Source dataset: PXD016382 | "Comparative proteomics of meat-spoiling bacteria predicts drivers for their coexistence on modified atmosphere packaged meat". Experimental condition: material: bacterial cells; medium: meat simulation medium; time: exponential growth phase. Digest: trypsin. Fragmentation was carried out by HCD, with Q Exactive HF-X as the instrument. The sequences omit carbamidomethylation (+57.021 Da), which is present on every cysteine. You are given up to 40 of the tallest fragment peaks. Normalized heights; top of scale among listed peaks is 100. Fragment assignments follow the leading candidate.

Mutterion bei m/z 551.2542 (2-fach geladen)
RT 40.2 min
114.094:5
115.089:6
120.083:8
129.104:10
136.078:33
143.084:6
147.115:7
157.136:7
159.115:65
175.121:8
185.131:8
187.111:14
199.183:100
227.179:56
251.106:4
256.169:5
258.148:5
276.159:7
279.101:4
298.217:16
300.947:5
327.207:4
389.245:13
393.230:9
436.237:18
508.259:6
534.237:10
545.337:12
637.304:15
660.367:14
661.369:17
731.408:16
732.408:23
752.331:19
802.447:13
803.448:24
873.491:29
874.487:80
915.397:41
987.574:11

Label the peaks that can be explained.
{"159.115": "a2", "915.397": "y7", "136.078": "immonium Y", "752.331": "y6", "637.304": "y5", "187.111": "b2", "393.230": "y3", "120.083": "immonium F", "175.121": "y1", "508.259": "y4"}

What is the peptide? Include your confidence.
SVYDEDAFR
ID confidence: 99%

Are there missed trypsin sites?
Zero.

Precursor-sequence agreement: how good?
Calculated m/z: 551.2460; error: +14.9 ppm.

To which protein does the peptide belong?
GMP synthase [glutamine-hydrolyzing] (guaA, A0A1D2LS55, Brochothrix thermosphacta), residues 59 to 67.

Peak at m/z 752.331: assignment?
The ion at m/z 752.331 is y6, corresponding to the last 6 residues (DEDAFR), charge 1+.